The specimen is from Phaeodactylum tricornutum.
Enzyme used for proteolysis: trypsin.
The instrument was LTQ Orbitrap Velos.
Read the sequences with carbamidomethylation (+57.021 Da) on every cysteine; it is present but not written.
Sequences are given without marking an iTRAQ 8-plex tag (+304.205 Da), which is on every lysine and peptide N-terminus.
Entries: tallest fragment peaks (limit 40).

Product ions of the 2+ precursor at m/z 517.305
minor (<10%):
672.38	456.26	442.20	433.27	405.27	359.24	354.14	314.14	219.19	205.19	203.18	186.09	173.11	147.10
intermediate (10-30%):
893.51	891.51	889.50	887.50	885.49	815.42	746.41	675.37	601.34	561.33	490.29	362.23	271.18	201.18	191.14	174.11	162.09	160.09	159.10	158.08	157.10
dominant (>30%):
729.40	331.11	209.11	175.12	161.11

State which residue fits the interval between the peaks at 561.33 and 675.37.
The gap comes to 114.04. The residue that fits is asparagine (N), residue mass 114.04.

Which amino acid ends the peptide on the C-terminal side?
Arginine (R).

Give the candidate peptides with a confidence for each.
GAGANALR [99%]

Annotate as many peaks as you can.
175.12 y1+ +R | 359.24 y3+ +AL | 601.34 y6+ +GAN | 672.38 y7+ +A | 362.23 b1+ +G | 433.27 b2+ +A | 490.29 b3+ +G | 561.33 b4+ +A | 675.37 b5+ +N | 746.41 b6+ +A | 271.18 y2-NH3+ | 456.26 y4-NH3+ | 405.27 a2+ | 314.14 int. AGAN

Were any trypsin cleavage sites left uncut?
Missed cleavages: none.

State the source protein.
ADP/ATP translocase (PTTT1_LOCUS19544, A0A8J9X2W8), residues 275 to 282.